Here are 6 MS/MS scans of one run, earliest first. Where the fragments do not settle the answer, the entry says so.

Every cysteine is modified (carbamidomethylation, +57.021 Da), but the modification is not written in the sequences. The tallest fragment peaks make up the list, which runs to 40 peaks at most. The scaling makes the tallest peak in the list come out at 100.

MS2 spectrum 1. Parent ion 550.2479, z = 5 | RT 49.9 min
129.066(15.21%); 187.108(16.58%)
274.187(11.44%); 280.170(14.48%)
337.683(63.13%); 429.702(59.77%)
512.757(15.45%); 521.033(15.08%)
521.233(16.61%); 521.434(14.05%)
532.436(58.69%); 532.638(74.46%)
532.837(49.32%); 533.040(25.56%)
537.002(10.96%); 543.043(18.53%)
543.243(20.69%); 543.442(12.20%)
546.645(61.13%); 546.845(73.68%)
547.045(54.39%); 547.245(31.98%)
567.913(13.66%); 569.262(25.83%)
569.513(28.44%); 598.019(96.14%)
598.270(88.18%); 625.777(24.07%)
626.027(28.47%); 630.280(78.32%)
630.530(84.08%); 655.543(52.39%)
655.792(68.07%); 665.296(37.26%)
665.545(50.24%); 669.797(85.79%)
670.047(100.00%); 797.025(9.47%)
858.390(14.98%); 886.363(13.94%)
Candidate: AGTEDEEEEEEGRRETPEDREVR
Probability correct: 0.60
What each peak is: 129.066 = b2; 274.187 = y2; 280.170 = y4(2+); 337.683 = y5(2+); 546.645 = precursor-H2O(5+); 546.845 = precursor-NH3(5+); 547.045 = precursor-NH3(5+) M+1; 547.245 = precursor-NH3(5+) M+2; 797.025 = y19(3+)

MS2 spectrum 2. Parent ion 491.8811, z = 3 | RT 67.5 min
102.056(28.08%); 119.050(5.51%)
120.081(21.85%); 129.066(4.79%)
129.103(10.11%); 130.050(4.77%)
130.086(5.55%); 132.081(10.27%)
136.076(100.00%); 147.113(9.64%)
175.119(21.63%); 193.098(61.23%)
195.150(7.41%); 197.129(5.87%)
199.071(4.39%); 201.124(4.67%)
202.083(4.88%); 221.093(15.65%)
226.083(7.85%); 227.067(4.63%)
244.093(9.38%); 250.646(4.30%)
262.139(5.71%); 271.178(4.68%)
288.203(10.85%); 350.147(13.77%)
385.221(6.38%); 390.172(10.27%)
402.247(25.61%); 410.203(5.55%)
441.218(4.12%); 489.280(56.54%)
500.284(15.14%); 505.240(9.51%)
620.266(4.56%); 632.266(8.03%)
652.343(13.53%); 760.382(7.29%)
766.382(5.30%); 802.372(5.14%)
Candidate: GYENEDNYSNIR
Probability correct: 0.99
Explained intensity: 66%
Stretches of unproven order: G1-Y2, E3-D6
What each peak is: 102.056 = imm. E; 136.076 = imm. Y; 175.119 = y1; 193.098 = a2; 202.083 = internal-SN; 221.093 = b2; 226.083 = internal-EN-H2O; 244.093 = internal-EN; 271.178 = y2-NH3; 288.203 = y2; 385.221 = y3-NH3; 402.247 = y3; 489.280 = y4; 652.343 = y5; 766.382 = y6

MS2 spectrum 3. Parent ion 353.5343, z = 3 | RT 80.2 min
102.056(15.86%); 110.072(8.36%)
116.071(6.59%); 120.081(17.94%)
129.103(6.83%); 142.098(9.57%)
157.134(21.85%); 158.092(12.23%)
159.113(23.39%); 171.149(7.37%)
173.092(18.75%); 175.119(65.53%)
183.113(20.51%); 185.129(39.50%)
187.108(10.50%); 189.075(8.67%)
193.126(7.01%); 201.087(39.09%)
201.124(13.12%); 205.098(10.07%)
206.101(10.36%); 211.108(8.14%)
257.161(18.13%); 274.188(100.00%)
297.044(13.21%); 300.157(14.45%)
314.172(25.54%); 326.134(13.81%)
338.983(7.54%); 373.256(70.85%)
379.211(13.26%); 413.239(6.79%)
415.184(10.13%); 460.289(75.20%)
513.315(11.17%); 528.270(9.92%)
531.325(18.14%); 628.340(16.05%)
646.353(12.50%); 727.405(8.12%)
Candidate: IAEVDASVVR
Probability correct: 0.99
Explained intensity: 78%
Stretches of unproven order: I1-A2
What each peak is: 102.056 = imm. E; 157.134 = a2; 158.092 = y1-NH3; 159.113 = internal-SV-CO; 173.092 = internal-AE-CO; 175.119 = y1; 185.129 = b2; 187.108 = internal-SV; 201.087 = internal-AE; 257.161 = y2-NH3; 274.188 = y2; 300.157 = internal-AEV; 314.172 = b3; 373.256 = y3; 413.239 = b4; 415.184 = internal-AEVD; 460.289 = y4; 513.315 = y5-H2O; 528.270 = b5; 531.325 = y5; 628.340 = y6-H2O; 646.353 = y6; 727.405 = y7-H2O

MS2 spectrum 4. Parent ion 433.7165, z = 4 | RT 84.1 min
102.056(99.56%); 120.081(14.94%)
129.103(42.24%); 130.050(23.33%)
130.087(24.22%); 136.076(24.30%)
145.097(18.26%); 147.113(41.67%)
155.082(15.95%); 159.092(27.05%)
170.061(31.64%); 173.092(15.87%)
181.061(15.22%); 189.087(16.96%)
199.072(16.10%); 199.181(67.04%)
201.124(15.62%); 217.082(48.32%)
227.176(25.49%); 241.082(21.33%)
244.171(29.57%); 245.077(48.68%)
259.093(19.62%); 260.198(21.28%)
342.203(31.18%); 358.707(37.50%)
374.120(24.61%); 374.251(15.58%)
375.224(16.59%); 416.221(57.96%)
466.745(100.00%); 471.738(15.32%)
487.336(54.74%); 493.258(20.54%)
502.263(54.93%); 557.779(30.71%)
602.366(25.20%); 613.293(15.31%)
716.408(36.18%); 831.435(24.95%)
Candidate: LLDEEEATDNDLRAK
Probability correct: 0.99
Explained intensity: 84%
Stretches of unproven order: R13-A14
What each peak is: 102.056 = imm. E; 129.103 = y1-H2O; 130.087 = y1-NH3; 145.097 = internal-AT-CO; 147.113 = y1; 155.082 = internal-AT-H2O; 173.092 = internal-AT; 189.087 = internal-TD-CO; 199.072 = internal-TD-H2O; 199.181 = a2; 201.124 = y2-NH3; 217.082 = internal-TD; 227.176 = b2; 241.082 = internal-EE-H2O; 244.171 = y4(2+); 245.077 = internal-DE; 259.093 = internal-EE; 342.203 = b3; 358.707 = y6(2+); 374.120 = internal-DEE; 374.251 = y3; 416.221 = y7(2+); 466.745 = y8(2+); 487.336 = y4; 493.258 = y9-H2O(2+); 502.263 = y9(2+); 557.779 = y10-H2O(2+); 602.366 = y5; 716.408 = y6; 831.435 = y7

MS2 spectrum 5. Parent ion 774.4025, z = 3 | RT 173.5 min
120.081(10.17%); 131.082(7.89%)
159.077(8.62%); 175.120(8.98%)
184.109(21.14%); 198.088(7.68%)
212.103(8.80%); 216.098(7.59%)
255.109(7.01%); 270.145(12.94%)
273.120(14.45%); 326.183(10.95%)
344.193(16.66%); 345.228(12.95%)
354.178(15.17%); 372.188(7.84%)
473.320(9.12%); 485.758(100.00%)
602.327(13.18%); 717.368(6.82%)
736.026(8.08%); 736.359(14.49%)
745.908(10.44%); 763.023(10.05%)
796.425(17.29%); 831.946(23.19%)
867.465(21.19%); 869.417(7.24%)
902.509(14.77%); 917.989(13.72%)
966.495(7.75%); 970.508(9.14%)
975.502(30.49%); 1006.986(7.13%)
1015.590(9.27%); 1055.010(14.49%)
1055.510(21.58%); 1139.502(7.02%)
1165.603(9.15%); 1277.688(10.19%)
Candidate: GTGGVDTAATGGVFDISNLDRLGK
Probability correct: 0.99
Explained intensity: 47%
Stretches of unproven order: G1-T2, G11-V13, F14-D15, S17-D20, R21-K24
What each peak is: 120.081 = imm. F; 131.082 = a2; 159.077 = b2; 198.088 = b3-H2O; 216.098 = b3; 255.109 = b4-H2O; 273.120 = b4; 344.193 = a5; 354.178 = b5-H2O; 372.188 = b5; 473.320 = y4; 745.908 = y14(2+); 796.425 = y15(2+); 831.946 = y16(2+); 867.465 = y17(2+); 902.509 = y8; 917.989 = y18(2+); 966.495 = y19-H2O(2+); 975.502 = y19(2+); 1015.590 = y9; 1277.688 = y11

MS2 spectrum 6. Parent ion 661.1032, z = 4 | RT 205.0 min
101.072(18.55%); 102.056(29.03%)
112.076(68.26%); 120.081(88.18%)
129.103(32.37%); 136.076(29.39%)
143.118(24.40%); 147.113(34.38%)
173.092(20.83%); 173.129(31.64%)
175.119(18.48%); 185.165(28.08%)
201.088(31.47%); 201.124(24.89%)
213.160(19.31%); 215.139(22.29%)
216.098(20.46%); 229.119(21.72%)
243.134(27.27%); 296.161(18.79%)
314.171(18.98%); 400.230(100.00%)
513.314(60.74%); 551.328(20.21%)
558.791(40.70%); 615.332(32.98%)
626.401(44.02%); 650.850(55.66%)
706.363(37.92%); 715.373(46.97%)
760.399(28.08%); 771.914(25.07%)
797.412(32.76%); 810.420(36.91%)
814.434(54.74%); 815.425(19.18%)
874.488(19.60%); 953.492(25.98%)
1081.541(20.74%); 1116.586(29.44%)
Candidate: EALEKTEK[Acetyl]QLEAIDQLHLEYAK
Probability correct: 0.55
Other candidates: EALEK[Acetyl]TEKQLEAIDQLHLEYAK (0.20); [Acetyl]-EALEKTEKQLEAIDQLHLEYAK (0.15)
Localization is not certain.
What each peak is for the leading candidate: 101.072 = imm. Q; 102.056 = a1; 129.103 = y1-H2O; 136.076 = imm. Y; 143.118 = imm. K(ac); 147.113 = y1; 173.092 = a2; 201.088 = b2; 201.124 = y2-NH3; 215.139 = internal-LE-CO; 229.119 = internal-ID; 243.134 = internal-LE; 296.161 = b3-H2O; 314.171 = b3; 558.791 = y9(2+); 615.332 = y10(2+); 650.850 = y11(2+); 706.363 = y12-H2O(2+); 715.373 = y12(2+); 760.399 = y6; 771.914 = y13(2+); 814.434 = y20(3+); 953.492 = b8-H2O; 1081.541 = b9-H2O; 1116.586 = y9

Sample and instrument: Sample: Homo sapiens. Experimental condition: material: colorectal tissue, microdissected cells (FFPE); clinical group: adenoma. The proteins underwent trypsin digestion. Fragmentation = HCD.